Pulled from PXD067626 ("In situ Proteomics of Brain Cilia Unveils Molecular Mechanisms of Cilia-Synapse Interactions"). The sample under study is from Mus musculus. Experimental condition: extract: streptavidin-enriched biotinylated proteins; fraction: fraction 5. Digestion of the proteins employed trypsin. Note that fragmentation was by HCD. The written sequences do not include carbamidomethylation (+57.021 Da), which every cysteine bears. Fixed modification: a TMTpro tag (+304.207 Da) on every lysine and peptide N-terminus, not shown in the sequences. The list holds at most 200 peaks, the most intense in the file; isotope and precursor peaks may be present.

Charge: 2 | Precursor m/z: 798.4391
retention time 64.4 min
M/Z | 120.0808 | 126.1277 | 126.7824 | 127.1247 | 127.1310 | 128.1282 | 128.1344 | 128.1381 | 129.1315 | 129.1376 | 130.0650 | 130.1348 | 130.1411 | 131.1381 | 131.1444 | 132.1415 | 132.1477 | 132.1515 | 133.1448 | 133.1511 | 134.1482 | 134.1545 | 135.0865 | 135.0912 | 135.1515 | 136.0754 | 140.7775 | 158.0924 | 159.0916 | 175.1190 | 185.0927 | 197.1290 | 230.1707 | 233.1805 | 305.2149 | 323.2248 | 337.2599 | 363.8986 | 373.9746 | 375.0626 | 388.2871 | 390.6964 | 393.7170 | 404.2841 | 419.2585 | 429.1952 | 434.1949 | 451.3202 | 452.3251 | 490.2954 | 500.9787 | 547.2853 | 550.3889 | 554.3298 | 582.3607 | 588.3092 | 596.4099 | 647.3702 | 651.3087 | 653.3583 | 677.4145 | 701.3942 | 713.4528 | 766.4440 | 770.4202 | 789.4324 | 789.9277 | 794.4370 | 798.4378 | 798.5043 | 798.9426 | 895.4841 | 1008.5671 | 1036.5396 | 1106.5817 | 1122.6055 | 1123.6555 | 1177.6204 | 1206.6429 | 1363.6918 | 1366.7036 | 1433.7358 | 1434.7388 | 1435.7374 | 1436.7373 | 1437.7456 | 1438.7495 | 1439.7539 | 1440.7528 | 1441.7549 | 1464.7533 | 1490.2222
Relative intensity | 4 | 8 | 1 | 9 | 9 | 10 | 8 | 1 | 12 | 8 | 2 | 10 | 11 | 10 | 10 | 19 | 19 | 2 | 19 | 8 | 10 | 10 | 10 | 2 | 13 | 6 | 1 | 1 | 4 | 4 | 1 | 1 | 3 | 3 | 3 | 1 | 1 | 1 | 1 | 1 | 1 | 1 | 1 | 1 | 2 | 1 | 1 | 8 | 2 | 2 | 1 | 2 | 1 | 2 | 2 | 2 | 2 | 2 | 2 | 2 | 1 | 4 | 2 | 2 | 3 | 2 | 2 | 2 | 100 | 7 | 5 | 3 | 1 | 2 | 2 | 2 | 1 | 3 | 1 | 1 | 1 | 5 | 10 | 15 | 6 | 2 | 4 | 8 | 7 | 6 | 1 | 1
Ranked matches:
1) NAYLELGGLGER: 0.50
2) NAYIELGGLGER: 0.50
Mass alone cannot separate the I and L versions.
Neutral mass: 1594.864 Da
Labelled peaks (top candidate):
798.4378 precursor²⁺
132.1477 tag reporter
133.1448 tag reporter
132.1415 tag reporter
135.1515 tag reporter
129.1315 tag reporter
130.1411 tag reporter
131.1381 tag reporter
134.1545 tag reporter
134.1482 tag reporter
131.1444 tag reporter
130.1348 tag reporter
128.1282 tag reporter
127.1247 tag reporter
127.1310 tag reporter
133.1511 tag reporter
129.1376 tag reporter
126.1277 tag reporter
128.1344 tag reporter
136.0754 imm(Y)
798.9426 precursor²⁺ 13C
175.1190 y1
701.3942 y7
1177.6204 y11
895.4841 b5
305.2149 intact tag
1106.5817 y10
789.9277 precursor-H2O²⁺ 13C
789.4324 precursor-H2O²⁺
653.3583 b3
490.2954 b2
419.2585 b1
766.4440 b4
1122.6055 b8
588.3092 y6
132.1515 tag reporter
1008.5671 b6
158.0924 y1-NH3
128.1381 tag reporter